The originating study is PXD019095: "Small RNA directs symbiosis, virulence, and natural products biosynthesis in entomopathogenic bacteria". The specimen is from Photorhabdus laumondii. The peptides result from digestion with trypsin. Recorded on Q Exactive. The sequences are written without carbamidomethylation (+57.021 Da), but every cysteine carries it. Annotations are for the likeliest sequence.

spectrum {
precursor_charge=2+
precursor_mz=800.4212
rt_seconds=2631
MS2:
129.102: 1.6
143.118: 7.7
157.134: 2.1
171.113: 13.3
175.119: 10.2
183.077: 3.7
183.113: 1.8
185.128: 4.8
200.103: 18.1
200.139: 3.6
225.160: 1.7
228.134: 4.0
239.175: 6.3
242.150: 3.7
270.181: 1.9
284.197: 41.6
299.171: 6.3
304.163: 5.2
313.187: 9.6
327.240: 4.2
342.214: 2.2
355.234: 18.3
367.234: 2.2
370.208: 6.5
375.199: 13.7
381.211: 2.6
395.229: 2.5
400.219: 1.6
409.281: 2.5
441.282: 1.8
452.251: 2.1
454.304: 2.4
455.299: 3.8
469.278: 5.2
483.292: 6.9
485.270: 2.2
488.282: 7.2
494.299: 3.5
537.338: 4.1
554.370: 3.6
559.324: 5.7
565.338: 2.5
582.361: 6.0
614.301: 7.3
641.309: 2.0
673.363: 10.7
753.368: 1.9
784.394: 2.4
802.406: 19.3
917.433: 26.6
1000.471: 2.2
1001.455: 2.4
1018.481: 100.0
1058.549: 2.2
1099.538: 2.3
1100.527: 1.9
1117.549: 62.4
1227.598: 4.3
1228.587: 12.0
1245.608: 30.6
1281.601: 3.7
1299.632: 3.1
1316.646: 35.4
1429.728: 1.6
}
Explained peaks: 1018.481: y9, 1117.549: y10, 284.197: b3, 1316.646: y12, 1245.608: y11, 917.433: y8, 802.406: y7, 355.234: b4, 200.103: internal-AQ, 375.199: y3, 171.113: b2, 1228.587: y11-NH3, 673.363: y6, 175.119: y1, 313.187: internal-IAQ, 143.118: a2, 614.301: y11-H2O 2+, 488.282: y4, 483.292: b5, 370.208: internal-NALA, 299.171: internal-AQV, 582.361: b6, 559.324: y5, 304.163: y2, 185.128: internal-IA, 1227.598: y11-H2O, 327.240: a4, 228.134: internal-QV, 455.299: a5, 200.139: internal-QV-CO, 554.370: a6, 565.338: b6-NH3, 784.394: y7-H2O, 1001.455: y9-NH3, 1099.538: y10-H2O, 1000.471: y9-H2O, 157.134: internal-IA-CO, 1100.527: y10-NH3, 1429.728: y13, 400.219: internal-AQVT
Proposed peptides: {"GLIAQVTDENALAER": 0.99}
Formula: C67H114N20O25; Calculated monoisotopic mass: 1598.8264 Da; Matched intensity: 89%; Bonds covered: 13 of 14; Measured neutral mass: 1598.828 Da